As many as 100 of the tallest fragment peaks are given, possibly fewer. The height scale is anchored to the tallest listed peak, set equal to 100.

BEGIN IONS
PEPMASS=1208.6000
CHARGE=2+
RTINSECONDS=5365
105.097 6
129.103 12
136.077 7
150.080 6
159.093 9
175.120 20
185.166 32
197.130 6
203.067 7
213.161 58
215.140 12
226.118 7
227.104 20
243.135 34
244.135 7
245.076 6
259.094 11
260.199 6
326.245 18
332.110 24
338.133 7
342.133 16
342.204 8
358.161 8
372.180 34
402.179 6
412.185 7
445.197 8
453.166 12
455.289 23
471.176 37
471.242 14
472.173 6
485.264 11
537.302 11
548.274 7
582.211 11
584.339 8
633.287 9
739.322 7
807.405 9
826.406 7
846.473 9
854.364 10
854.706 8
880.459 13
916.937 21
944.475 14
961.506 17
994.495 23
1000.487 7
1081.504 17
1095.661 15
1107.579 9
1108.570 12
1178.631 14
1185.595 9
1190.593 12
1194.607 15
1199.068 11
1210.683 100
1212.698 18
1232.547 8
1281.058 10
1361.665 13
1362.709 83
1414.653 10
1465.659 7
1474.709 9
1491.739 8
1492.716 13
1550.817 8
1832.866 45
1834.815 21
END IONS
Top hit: VILEEPEDEPASINSQQYNLK (near certain, 99%)
PTMs: none; Formula: C105H166N26O39; Monoisotopic mass: 2415.1805 Da; Precursor mass error: +2.0 ppm; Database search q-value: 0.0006; From protein: Pbp2p (PBP2, Q5A8H8); Residues: 226-246; Protein's organism: Candida albicans; Observed mass: 2415.185 Da; Residues the ladder does not order: V1-I2, P6-D8, P10-A11, S15-Q17, Y18-N19, L20-K21
Ion assignments:
y2: 260.199
y4: 537.302
y7: 880.459
y8: 994.495
y9: 1107.579
y10: 1194.607
y12: 1362.709
y13: 1491.739
y16: 1832.866
y16 2+: 916.937
b2: 213.161
b3: 326.245
b4: 455.289
b5: 584.339
y1-H2O: 129.103
y13-NH3: 1474.709
a2: 185.166
PED internal: 342.133
LEE internal: 372.180
EPED internal: 471.176
ILEE internal: 485.264
imm Y: 136.077

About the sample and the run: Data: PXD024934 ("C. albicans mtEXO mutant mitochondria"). Sample source (organism): Candida albicans. The sample: material: isolated mitochondria; extract: FASP trypsin digest. Protein cleavage by trypsin. Instrument: LTQ Orbitrap Elite, HCD.